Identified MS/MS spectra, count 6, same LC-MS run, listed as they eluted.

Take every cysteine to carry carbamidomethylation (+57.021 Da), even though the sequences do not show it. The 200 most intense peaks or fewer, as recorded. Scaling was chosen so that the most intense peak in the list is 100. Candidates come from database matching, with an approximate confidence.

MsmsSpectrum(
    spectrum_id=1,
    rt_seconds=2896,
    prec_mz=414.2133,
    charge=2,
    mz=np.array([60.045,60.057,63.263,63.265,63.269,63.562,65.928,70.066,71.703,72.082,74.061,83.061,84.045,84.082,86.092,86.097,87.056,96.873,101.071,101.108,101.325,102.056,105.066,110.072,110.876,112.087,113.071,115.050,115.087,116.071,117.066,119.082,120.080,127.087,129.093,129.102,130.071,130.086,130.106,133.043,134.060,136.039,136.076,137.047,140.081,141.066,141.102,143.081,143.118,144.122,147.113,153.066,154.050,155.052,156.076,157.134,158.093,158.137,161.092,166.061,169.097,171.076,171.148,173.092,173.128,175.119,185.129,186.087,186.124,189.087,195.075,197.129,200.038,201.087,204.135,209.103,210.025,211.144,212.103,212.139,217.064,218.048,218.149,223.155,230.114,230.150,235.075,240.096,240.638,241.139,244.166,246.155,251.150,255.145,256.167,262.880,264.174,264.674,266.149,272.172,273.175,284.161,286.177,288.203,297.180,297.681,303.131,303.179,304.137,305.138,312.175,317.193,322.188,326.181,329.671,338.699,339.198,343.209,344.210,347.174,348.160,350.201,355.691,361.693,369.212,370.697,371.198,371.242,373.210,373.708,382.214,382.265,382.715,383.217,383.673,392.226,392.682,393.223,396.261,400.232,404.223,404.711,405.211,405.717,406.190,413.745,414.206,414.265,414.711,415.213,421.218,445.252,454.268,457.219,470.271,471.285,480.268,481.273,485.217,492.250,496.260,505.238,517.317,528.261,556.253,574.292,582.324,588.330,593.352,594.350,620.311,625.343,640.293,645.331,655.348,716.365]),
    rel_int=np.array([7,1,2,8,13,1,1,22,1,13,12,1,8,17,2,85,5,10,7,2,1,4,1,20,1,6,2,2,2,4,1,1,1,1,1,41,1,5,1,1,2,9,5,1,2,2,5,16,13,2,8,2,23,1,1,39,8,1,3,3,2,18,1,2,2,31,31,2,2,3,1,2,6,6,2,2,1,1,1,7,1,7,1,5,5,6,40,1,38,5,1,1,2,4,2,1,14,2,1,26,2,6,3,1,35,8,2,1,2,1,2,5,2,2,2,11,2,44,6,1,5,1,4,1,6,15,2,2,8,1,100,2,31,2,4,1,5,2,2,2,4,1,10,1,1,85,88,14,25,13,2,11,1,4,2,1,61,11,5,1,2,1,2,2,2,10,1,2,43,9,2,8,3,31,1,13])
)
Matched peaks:
- 175.119: y1
- 272.172: y2
- 343.209: y3
- 480.268: y4
- 240.638: y4(2+)
- 593.352: y5
- 297.180: y5(2+)
- 370.697: y6(2+)
- 235.075: b2
- 348.160: b3
- 485.217: b4
- 556.253: b5
- 158.093: y1-NH3
- 255.145: y2-NH3
- 326.181: y3-NH3
- 338.699: y6-CH4SO(2+)
- 171.076: b2-CH4SO
- 217.064: b2-H2O
- 284.161: b3-CH4SO
- 421.218: b4-CH4SO
- 60.045: a1
- 528.261: a5
- 382.214: p-CH4SO(2+)
- 405.211: p-H2O(2+)
- 141.102: internal AP-CO
- 169.097: internal AP
- 209.103: internal HA
- 223.155: internal LH-CO
- 251.150: internal LH
- 322.188: internal LHA
- 70.066: imm(P)
- 86.097: imm(L/I)
- 110.072: imm(H)
- 112.087: imm(R-NH3)
- 241.139: y4(2+) iso1
- 273.175: y2 iso1
- 297.681: y5(2+) iso1
- 339.198: y6-CH4SO(2+) iso1
- 344.210: y3 iso1
- 371.198: y6(2+) iso1
- 382.715: p-CH4SO(2+) iso1
- 383.217: p-CH4SO(2+) iso2
- 481.273: y4 iso1
- 594.350: y5 iso1
Likeliest peptide: SM(ox)LHAPR 99%
Observed mass: 826.412 Da

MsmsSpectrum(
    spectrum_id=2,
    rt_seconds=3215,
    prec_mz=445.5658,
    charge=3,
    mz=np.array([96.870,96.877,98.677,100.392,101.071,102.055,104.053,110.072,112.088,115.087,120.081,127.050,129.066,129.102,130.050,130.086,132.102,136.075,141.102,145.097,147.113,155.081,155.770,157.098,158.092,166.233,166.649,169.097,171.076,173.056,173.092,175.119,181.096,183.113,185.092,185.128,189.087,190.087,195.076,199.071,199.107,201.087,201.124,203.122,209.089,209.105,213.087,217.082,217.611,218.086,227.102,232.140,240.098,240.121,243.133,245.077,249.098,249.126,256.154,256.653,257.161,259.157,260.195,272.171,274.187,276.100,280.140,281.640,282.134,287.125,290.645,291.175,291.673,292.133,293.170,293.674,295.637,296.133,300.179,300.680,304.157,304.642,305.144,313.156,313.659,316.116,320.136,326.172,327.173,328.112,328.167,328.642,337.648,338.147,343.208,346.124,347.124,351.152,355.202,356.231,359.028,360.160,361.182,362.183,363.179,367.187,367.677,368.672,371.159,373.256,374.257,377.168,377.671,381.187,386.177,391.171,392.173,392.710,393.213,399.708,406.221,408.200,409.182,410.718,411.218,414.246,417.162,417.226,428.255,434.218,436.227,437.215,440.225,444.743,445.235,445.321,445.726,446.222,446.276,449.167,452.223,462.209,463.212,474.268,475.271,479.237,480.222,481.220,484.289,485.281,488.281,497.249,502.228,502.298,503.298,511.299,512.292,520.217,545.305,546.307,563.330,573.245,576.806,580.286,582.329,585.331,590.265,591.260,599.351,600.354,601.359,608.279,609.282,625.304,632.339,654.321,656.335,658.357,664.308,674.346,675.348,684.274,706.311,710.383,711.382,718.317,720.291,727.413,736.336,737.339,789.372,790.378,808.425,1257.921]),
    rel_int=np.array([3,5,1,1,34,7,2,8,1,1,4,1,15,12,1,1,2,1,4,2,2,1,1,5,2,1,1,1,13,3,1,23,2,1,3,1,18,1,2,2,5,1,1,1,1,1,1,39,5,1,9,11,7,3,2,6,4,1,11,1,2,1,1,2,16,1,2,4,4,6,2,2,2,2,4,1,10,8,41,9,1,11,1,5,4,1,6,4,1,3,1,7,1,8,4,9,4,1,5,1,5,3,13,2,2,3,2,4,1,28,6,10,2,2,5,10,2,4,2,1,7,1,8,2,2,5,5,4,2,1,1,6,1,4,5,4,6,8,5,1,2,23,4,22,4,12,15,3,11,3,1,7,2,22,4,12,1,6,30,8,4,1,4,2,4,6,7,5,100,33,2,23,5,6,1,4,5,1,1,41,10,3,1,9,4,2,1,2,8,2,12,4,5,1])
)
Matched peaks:
- 175.119: y1
- 274.187: y2
- 373.256: y3
- 502.298: y4
- 599.351: y5
- 300.179: y5(2+)
- 727.413: y6
- 201.087: b2
- 338.147: b3
- 409.182: b4
- 480.222: b5
- 608.279: b6
- 304.642: b6(2+)
- 736.336: b7
- 368.672: b7(2+)
- 158.092: y1-NH3
- 257.161: y2-NH3
- 356.231: y3-NH3
- 484.289: y4-H2O
- 582.329: y5-NH3
- 291.175: y5-H2O(2+)
- 710.383: y6-NH3
- 355.202: y6-H2O(2+)
- 320.136: b3-H2O
- 391.171: b4-H2O
- 462.209: b5-H2O
- 590.265: b6-H2O
- 295.637: b6-H2O(2+)
- 296.133: b6-NH3(2+)
- 360.160: b7-NH3(2+)
- 102.055: a1
- 173.092: a2
- 381.187: a4
- 452.223: a5
- 580.286: a6
- 199.107: internal PE-CO
- 209.105: internal AH
- 227.102: internal PE
- 280.140: internal AHA
- 326.172: internal PEV
- 408.200: internal HAAQ
- 101.071: imm(Q)
- 110.072: imm(H)
- 112.088: imm(R-NH3)
- 300.680: y5(2+) iso1
- 305.144: b6(2+) iso1
- 327.173: internal PEV iso1
- 374.257: y3 iso1
- 392.173: b4-H2O iso1
- 463.212: b5-H2O iso1
- 503.298: y4 iso1
- 600.354: y5 iso1
- 601.359: y5 iso2
- 609.282: b6 iso1
- 711.382: y6-NH3 iso1
- 737.339: b7 iso1
Likeliest peptide: EAHAAQQPEVVR 99%
Observed mass: 1333.676 Da

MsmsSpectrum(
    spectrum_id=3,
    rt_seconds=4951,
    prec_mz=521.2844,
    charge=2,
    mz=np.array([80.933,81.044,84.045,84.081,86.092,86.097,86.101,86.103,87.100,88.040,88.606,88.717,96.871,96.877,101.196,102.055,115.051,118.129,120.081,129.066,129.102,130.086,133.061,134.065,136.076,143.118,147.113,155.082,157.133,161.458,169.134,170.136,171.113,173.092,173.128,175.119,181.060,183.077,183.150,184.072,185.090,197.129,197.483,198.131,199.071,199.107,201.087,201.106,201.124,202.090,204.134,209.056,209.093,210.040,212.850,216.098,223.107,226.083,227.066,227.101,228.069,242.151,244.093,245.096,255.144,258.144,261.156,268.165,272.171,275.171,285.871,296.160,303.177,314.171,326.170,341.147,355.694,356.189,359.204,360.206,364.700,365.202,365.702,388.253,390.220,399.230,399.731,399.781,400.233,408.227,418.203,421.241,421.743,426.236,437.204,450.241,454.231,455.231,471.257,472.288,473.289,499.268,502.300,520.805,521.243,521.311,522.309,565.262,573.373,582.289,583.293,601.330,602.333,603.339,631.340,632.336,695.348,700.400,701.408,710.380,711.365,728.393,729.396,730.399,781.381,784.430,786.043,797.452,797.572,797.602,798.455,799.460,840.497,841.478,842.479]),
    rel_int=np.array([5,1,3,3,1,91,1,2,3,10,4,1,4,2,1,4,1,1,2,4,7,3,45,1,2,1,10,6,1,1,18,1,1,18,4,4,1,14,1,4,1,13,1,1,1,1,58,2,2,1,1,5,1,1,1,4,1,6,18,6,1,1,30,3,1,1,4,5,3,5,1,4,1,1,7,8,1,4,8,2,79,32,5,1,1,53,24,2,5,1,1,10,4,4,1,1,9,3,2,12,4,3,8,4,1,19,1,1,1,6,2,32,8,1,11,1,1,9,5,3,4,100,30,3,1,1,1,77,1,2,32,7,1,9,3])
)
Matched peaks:
- 147.113: y1
- 275.171: y2
- 388.253: y3
- 502.300: y4
- 631.340: y5
- 728.393: y6
- 364.700: y6(2+)
- 841.478: y7
- 421.241: y7(2+)
- 201.087: b2
- 314.171: b3
- 129.102: y1-H2O
- 130.086: y1-NH3
- 258.144: y2-NH3
- 710.380: y6-H2O
- 711.365: y6-NH3
- 355.694: y6-H2O(2+)
- 356.189: y6-NH3(2+)
- 183.077: b2-H2O
- 296.160: b3-H2O
- 102.055: a1
- 173.092: a2
- 199.107: internal PE-CO
- 209.093: internal PE-H2O
- 227.101: internal PE
- 242.151: internal LQ
- 454.231: internal LPEN
- 582.289: internal PENLQ
- 84.045: imm(E-H2O)
- 84.081: imm(K-NH3)
- 86.097: imm(L/I)
- 87.100: imm(L/I) iso1
- 202.090: b2 iso1
- 365.202: y6(2+) iso1
- 365.702: y6(2+) iso2
- 421.743: y7(2+) iso1
- 455.231: internal LPEN iso1
- 583.293: internal PENLQ iso1
- 729.396: y6 iso1
- 730.399: y6 iso2
- 842.479: y7 iso1
Likeliest peptide: EALPENLQK 99%
Observed mass: 1040.554 Da
Probably co-isolated: DQPVELSPR (2+), giving y1 175.119, b2 244.093, y2 272.171, b3 341.147, y3 359.204, y4 472.288, y5 601.330, y6 700.400, y7 797.452

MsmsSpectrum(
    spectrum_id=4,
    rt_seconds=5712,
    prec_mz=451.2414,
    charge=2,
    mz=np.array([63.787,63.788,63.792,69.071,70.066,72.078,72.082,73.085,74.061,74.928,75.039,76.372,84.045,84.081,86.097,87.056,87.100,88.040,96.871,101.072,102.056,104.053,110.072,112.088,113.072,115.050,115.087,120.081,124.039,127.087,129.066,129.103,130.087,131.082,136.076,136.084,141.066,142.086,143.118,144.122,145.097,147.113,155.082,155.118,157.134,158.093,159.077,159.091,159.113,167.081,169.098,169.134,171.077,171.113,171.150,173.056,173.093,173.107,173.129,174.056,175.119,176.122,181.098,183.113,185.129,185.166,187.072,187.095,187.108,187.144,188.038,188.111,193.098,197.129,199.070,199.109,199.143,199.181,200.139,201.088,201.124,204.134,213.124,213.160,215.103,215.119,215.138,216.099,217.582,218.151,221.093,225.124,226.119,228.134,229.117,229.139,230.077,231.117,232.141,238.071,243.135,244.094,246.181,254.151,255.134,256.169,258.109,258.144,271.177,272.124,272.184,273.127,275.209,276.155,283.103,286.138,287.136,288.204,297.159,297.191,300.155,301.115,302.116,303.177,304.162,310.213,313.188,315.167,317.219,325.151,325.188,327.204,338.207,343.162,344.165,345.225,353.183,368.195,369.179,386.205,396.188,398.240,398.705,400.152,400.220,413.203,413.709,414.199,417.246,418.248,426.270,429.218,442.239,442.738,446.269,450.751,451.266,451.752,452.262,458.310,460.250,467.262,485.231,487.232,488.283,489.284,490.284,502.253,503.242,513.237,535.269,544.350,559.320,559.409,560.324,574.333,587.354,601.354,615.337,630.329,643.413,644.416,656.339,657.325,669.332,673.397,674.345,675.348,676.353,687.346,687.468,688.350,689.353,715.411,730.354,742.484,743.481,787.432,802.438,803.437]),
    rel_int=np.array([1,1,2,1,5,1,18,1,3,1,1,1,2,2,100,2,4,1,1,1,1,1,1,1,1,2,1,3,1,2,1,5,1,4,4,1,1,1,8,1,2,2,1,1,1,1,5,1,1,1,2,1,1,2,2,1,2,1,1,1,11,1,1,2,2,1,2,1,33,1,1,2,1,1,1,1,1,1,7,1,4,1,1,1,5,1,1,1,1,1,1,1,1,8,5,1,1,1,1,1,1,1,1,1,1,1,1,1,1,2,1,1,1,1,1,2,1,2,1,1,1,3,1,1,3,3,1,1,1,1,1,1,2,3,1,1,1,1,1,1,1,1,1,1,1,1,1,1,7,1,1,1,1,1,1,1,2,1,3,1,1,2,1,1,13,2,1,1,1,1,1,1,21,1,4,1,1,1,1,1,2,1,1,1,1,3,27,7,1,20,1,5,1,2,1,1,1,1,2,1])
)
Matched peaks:
- 175.119: y1
- 304.162: y2
- 417.246: y3
- 488.283: y4
- 559.320: y5
- 674.345: y6
- 787.432: y7
- 115.050: b2
- 228.134: b3
- 343.162: b4
- 414.199: b5
- 158.093: y1-NH3
- 287.136: y2-NH3
- 400.220: y3-NH3
- 656.339: y6-H2O
- 657.325: y6-NH3
- 325.151: b4-H2O
- 396.188: b5-H2O
- 87.056: a2
- 200.139: a3
- 315.167: a4
- 386.205: a5
- 442.239: p-H2O(2+)
- 143.118: internal GL-CO
- 157.134: internal AL-CO
- 171.113: internal GL
- 185.129: internal AL
- 187.072: internal DA
- 201.124: internal LD-CO
- 215.138: internal LE-CO
- 225.124: internal LE-H2O
- 229.117: internal LD
- 243.135: internal LE
- 258.109: internal DAA
- 286.138: internal GLD
- 300.155: internal LDA
- 84.045: imm(E-H2O)
- 86.097: imm(L/I)
- 88.040: imm(D)
- 102.056: imm(E)
- 112.088: imm(R-NH3)
- 87.100: imm(L/I) iso1
- 144.122: internal GL-CO iso1
- 176.122: y1 iso1
- 229.139: b3 iso1
- 344.165: b4 iso1
- 418.248: y3 iso1
- 442.738: p-H2O(2+) iso1
- 489.284: y4 iso1
- 490.284: y4 iso2
- 560.324: y5 iso1
- 675.348: y6 iso1
- 676.353: y6 iso2
Likeliest peptide: GGLDAALER 99%
Observed mass: 900.468 Da
Probably co-isolated: SAVVNLVAK (2+), giving y1 147.113, b2 159.077, y2 218.151, b3 258.144, y3 317.219, y5 544.350, y6 643.413, y7 742.484

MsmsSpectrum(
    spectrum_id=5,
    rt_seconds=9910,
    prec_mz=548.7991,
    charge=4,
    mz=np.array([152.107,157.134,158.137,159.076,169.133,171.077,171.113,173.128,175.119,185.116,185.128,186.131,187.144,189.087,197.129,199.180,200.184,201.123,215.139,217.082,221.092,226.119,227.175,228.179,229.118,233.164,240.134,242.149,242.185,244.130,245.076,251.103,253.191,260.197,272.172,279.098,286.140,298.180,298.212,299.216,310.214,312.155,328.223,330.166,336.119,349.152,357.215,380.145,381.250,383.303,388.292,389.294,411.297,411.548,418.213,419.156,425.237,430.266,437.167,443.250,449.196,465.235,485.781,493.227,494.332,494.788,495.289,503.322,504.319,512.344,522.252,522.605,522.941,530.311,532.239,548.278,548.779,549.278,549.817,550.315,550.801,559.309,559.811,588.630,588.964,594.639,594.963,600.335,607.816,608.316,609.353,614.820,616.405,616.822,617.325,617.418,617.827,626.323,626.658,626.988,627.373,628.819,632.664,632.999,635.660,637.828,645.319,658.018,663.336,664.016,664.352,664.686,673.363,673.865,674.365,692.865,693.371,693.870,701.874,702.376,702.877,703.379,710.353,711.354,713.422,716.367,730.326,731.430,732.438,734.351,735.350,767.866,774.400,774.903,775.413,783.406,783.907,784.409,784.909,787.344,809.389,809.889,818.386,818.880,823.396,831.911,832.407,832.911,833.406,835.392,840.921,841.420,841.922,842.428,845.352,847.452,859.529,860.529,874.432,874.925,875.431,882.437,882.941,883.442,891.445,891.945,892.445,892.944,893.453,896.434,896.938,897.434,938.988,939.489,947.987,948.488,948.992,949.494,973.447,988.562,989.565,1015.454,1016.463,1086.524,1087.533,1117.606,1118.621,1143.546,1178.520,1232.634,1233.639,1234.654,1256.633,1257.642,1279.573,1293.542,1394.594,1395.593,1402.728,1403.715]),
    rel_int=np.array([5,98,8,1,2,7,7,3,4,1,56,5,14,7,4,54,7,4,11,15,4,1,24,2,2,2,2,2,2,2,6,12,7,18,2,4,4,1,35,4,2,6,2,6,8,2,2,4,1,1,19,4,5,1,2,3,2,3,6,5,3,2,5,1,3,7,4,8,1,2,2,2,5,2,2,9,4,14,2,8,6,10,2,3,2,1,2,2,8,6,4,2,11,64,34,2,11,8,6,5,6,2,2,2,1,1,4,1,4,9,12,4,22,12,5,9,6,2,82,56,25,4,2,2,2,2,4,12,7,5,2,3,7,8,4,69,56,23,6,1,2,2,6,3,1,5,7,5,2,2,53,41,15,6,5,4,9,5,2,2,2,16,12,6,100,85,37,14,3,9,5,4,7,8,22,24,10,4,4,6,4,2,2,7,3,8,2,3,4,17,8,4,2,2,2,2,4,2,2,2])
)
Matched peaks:
- 260.197: y2
- 388.292: y3
- 503.322: y4
- 616.405: y5
- 731.430: y6
- 859.529: y7
- 430.266: y7(2+)
- 988.562: y8
- 494.788: y8(2+)
- 1117.606: y9
- 559.309: y9(2+)
- 1232.634: y10
- 616.822: y10(2+)
- 411.548: y10(3+)
- 673.363: y11(2+)
- 701.874: y12(2+)
- 783.406: y13(2+)
- 522.605: y13(3+)
- 840.921: y14(2+)
- 891.445: y15(2+)
- 947.987: y16(2+)
- 185.128: b2
- 298.212: b3
- 411.297: b4
- 512.344: b5
- 627.373: b6
- 847.452: b8
- 242.185: y2-H2O
- 713.422: y6-H2O
- 357.215: y6-H2O(2+)
- 485.781: y8-H2O(2+)
- 607.816: y10-H2O(2+)
- 692.865: y12-H2O(2+)
- 774.400: y13-H2O(2+)
- 831.911: y14-H2O(2+)
- 832.407: y14-NH3(2+)
- 882.437: y15-H2O(2+)
- 938.988: y16-H2O(2+)
- 494.332: b5-H2O
- 157.134: a2
- 383.303: a4
- 171.113: internal GI
- 187.144: internal LT-CO
- 189.087: internal TD-CO
- 197.129: internal LT-H2O
- 199.180: internal LI-CO
- 201.123: internal ID-CO
- 215.139: internal LT
- 217.082: internal TD
- 221.092: internal YG
- 227.175: internal LI
- 229.118: internal ID
- 244.130: internal KD
- 245.076: internal DE
- 251.103: internal DY-CO
- 279.098: internal DY
- 286.140: internal GID
- 310.214: internal ILT-H2O
- 312.155: internal LTD-H2O
- 328.223: internal ILT
- 330.166: internal LTD
- 336.119: internal DYG
- 380.145: internal TDY
- 437.167: internal TDYG
- 443.250: internal ILTD
- 493.227: internal LTDY
- 158.137: a2 iso1
- 186.131: b2 iso1
- 200.184: internal LI-CO iso1
- 228.179: internal LI iso1
- 299.216: b3 iso1
- 389.294: y3 iso1
- 495.289: y8(2+) iso1
- 559.811: y9(2+) iso1
- 608.316: y10-H2O(2+) iso1
- 617.325: y10(2+) iso1
- 617.827: y10(2+) iso2
- 673.865: y11(2+) iso1
- 674.365: y11(2+) iso2
- 693.371: y12-H2O(2+) iso1
- 693.870: y12-H2O(2+) iso2
- 702.376: y12(2+) iso1
- 702.877: y12(2+) iso2
- 703.379: y12(2+) iso3
- 732.438: y6 iso1
- 774.903: y13-H2O(2+) iso1
- 783.907: y13(2+) iso1
- 784.409: y13(2+) iso2
- 784.909: y13(2+) iso3
- 832.911: y14-NH3(2+) iso1
- 833.406: y14-NH3(2+) iso2
- 841.420: y14(2+) iso1
- 841.922: y14(2+) iso2
- 842.428: y14(2+) iso3
- 860.529: y7 iso1
- 882.941: y15-H2O(2+) iso1
- 883.442: y15-H2O(2+) iso2
- 891.945: y15(2+) iso1
- 892.445: y15(2+) iso2
- 892.944: y15(2+) iso3
- 939.489: y16-H2O(2+) iso1
- 948.488: y16(2+) iso1
- 948.992: y16(2+) iso2
- 949.494: y16(2+) iso3
- 989.565: y8 iso1
- 1233.639: y10 iso1
Likeliest peptide: ALILTDYGIDEEKDIDKLK 99%
Observed mass: 2191.167 Da

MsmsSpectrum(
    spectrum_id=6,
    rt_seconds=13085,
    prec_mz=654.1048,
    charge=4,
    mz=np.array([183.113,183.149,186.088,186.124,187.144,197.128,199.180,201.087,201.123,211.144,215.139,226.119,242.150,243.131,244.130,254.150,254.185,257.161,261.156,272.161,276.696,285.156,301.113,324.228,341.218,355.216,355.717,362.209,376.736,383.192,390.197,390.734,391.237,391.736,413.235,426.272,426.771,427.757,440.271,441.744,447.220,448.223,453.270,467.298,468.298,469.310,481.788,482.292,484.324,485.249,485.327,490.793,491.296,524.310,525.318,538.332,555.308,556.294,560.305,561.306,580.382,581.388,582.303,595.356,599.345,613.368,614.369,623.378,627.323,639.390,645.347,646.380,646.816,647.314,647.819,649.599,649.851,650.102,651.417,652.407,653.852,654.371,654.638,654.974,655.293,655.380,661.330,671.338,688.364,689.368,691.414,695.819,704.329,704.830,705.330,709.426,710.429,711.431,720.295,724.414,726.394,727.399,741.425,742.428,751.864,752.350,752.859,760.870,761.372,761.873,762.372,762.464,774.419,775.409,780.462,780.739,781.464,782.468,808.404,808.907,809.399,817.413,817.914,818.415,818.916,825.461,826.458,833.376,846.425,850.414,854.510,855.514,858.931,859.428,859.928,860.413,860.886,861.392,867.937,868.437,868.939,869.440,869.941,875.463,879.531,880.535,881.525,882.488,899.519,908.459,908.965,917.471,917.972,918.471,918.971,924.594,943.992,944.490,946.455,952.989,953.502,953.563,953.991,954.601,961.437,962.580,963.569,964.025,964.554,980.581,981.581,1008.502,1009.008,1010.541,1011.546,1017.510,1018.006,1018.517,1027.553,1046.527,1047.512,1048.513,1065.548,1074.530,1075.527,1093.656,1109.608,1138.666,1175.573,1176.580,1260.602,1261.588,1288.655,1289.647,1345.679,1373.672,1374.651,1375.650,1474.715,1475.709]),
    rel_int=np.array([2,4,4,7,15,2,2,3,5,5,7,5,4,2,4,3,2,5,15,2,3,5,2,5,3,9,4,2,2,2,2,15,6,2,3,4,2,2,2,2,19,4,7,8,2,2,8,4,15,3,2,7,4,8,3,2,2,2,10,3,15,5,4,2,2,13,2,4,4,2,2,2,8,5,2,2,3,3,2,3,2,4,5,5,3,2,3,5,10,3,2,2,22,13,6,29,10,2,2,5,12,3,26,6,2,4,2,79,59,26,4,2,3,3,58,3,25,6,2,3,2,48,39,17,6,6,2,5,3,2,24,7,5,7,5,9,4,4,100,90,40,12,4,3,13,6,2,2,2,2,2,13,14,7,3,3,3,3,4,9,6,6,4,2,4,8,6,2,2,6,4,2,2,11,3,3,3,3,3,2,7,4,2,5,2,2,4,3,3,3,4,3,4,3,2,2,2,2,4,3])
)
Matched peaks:
- 261.156: y2
- 390.197: y3
- 447.220: y4
- 560.305: y5
- 688.364: y6
- 860.413: y8
- 646.816: y11(2+)
- 704.329: y12(2+)
- 760.870: y13(2+)
- 817.413: y14(2+)
- 867.937: y15(2+)
- 917.471: y16(2+)
- 952.989: y17(2+)
- 1017.510: y18(2+)
- 257.161: b3
- 467.298: b5
- 580.382: b6
- 709.426: b7
- 355.216: b7(2+)
- 780.462: b8
- 390.734: b8(2+)
- 879.531: b9
- 440.271: b9(2+)
- 980.581: b10
- 490.793: b10(2+)
- 1093.656: b11
- 1027.553: b19(2+)
- 244.130: y2-NH3
- 671.338: y6-NH3
- 695.819: y12-NH3(2+)
- 751.864: y13-H2O(2+)
- 808.404: y14-H2O(2+)
- 808.907: y14-NH3(2+)
- 858.931: y15-H2O(2+)
- 859.428: y15-NH3(2+)
- 908.459: y16-H2O(2+)
- 943.992: y17-H2O(2+)
- 1008.502: y18-H2O(2+)
- 1065.548: y19-NH3(2+)
- 691.414: b7-H2O
- 481.788: b10-H2O(2+)
- 538.332: b11-H2O(2+)
- 649.599: p-H2O(4+)
- 649.851: p-NH3(4+)
- 183.113: internal VT-H2O
- 183.149: internal PL-CO
- 186.124: internal GK
- 187.144: internal TL-CO
- 197.128: internal TL-H2O
- 201.087: internal EA
- 201.123: internal VT
- 211.144: internal PL
- 215.139: internal TL
- 242.150: internal QL
- 254.150: internal AVT-H2O
- 272.161: internal AVT
- 301.113: internal GDQ
- 324.228: internal PLL
- 453.270: internal PLLE
- 524.310: internal PLLEA
- 623.378: internal PLLEAV
- 355.717: b7(2+) iso1
- 391.237: b8(2+) iso1
- 391.736: b8(2+) iso2
- 448.223: y4 iso1
- 468.298: b5 iso1
- 482.292: b10-H2O(2+) iso1
- 491.296: b10(2+) iso1
- 525.318: internal PLLEA iso1
- 561.306: y5 iso1
- 581.388: b6 iso1
- 647.314: y11(2+) iso1
- 647.819: y11(2+) iso2
- 650.102: p-NH3(4+) iso1
- 689.368: y6 iso1
- 704.830: y12(2+) iso1
- 705.330: y12(2+) iso2
- 710.429: b7 iso1
- 711.431: b7 iso2
- 761.372: y13(2+) iso1
- 761.873: y13(2+) iso2
- 762.372: y13(2+) iso3
- 781.464: b8 iso1
- 782.468: b8 iso2
- 817.914: y14(2+) iso1
- 818.415: y14(2+) iso2
- 818.916: y14(2+) iso3
- 859.928: y15-NH3(2+) iso1
- 868.437: y15(2+) iso1
- 868.939: y15(2+) iso2
- 869.440: y15(2+) iso3
- 880.535: b9 iso1
- 908.965: y16-H2O(2+) iso1
- 917.972: y16(2+) iso1
- 918.471: y16(2+) iso2
- 918.971: y16(2+) iso3
- 944.490: y17-H2O(2+) iso1
- 981.581: b10 iso1
- 1009.008: y18-H2O(2+) iso1
- 1018.006: y18(2+) iso1
Likeliest peptide: AGKPLLEAVTLIDRFEGDQLGENK 99%
Observed mass: 2612.390 Da

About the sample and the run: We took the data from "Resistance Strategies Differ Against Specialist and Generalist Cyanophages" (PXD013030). The sample was digested using trypsin. Fragment spectra were generated by HCD and measured on Q Exactive.